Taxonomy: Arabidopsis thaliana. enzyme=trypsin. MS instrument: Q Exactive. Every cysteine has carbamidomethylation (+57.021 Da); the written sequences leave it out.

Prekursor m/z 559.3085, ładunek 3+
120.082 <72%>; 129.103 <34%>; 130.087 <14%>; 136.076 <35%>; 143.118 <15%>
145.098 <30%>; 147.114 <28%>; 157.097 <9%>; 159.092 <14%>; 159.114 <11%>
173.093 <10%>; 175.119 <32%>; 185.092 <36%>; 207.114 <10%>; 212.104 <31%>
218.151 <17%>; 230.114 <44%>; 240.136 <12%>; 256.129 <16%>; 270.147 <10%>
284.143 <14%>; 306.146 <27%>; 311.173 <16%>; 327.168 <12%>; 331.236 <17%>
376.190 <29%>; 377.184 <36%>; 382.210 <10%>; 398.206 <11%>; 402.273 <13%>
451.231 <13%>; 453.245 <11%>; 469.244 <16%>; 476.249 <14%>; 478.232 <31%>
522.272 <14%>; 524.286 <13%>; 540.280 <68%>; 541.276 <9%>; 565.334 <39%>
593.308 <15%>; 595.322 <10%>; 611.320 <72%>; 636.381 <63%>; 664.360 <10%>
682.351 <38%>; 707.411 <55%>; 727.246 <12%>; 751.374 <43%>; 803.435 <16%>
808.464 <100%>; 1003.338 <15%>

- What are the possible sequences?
  SPAAAAAAASVTAAYAIAK
Reliability: 0.99

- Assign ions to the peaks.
  147.114,y1
218.151,y2
331.236,y3
402.273,y4
565.334,y5
636.381,y6
707.411,y7
808.464,y8
185.092,b2
256.129,b3
327.168,b4
398.206,b5
469.244,b6
540.280,b7
611.320,b8
682.351,b9
129.103,y1-H2O
130.087,y1-NH3
451.231,b6-H2O
522.272,b7-H2O
593.308,b8-H2O
751.374,b10-H2O
157.097,a2
145.098,internal TA-CO
173.093,internal TA
212.104,internal AAS-H2O
230.114,internal AAS
240.136,internal PAA
306.146,internal AAY
311.173,internal PAAA
377.184,internal AAYA
382.210,internal PAAAA
453.245,internal PAAAAA
136.076,immonium Y

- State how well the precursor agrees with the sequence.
  Since the calculated m/z is 559.3053, the error works out to +5.7 ppm.

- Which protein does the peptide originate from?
  At5g04420 (T32M21_20, Q9LZ83), residues 354 to 372; number of other genes with the same peptide: 3.

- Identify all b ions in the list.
  b2, b3, b4, b5, b6, b7, b8 and b9.

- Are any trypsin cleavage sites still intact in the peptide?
  No, none.